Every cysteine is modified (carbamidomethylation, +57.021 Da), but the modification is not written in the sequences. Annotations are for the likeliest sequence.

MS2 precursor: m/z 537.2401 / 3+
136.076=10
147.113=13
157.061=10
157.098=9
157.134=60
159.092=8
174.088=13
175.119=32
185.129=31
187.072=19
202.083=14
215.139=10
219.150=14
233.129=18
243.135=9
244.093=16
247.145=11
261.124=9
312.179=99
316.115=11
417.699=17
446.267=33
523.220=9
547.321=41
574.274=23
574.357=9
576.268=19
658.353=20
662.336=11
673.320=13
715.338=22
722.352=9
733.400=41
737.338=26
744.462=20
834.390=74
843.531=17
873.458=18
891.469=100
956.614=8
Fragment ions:
- y(2), 312.18
- y(6), 834.39
- y(1), 175.12
- y(5), 737.34
- y(4), 574.27
- y(6)(2+), 417.70
- int(DAG), 244.09
- b(2), 202.08
- a(2), 174.09
- Imm-Y, 136.08
- int(PYFD), 523.22
First choice: NSSMDAGLPYFDHR
Estimated confidence: 90%
Elemental formula: C69H100N20O23S | Theoretical neutral mass: 1608.6991 Da | Intensity explained: 35% | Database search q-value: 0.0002 | Source protein: Peptidase S8/S53 domain-containing protein (HMPREF0397_0469, D5RB84) | Taxon: Fusobacterium nucleatum | Measured neutral mass: 1608.698 Da | Order not fixed by the main ion series: N1-S2, S3-L8, F11-D12

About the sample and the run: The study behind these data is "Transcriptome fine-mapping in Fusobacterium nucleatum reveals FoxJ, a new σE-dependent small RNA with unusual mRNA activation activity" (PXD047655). The material is from Fusobacterium nucleatum subsp. nucleatum ATCC 23726. The sample: strain: ATCC 23726; material: cells; genome: NZ_CP028109.1. Enzymatic digestion was performed using trypsin. Setup: Orbitrap Fusion, HCD.